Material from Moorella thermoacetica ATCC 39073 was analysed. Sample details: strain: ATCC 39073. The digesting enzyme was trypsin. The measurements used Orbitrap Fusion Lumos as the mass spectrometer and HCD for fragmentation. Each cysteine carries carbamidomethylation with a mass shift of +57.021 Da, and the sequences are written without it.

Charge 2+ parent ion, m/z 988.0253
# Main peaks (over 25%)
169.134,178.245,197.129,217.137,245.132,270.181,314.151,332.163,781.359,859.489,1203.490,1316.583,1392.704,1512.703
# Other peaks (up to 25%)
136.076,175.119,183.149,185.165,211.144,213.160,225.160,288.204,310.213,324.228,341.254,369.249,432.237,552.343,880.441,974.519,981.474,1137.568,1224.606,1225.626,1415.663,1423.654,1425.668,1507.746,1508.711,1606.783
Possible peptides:
#1 VGIVVDPASYDEVLTELR - high, 99%
Precursor mass error: +2.6 ppm; Explained intensity: 37%; Backbone bonds with an ion: 10 of 17; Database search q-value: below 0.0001; Protein match: Bifunctional purine biosynthesis protein PurH (purH, A0AAC9MW02); Position in protein: 140-157; Residues whose order the peaks leave open: V1-I3, P7-A8, E12-E16
Assigned peaks:
mz,ion
1392.704,y12
859.489,y7
270.181,b3
974.519,y8
369.249,b4
1507.746,y13
341.254,a4
1224.606,y10
175.119,y1
1137.568,y9
288.204,y2
1606.783,y14
136.076,imm(Y)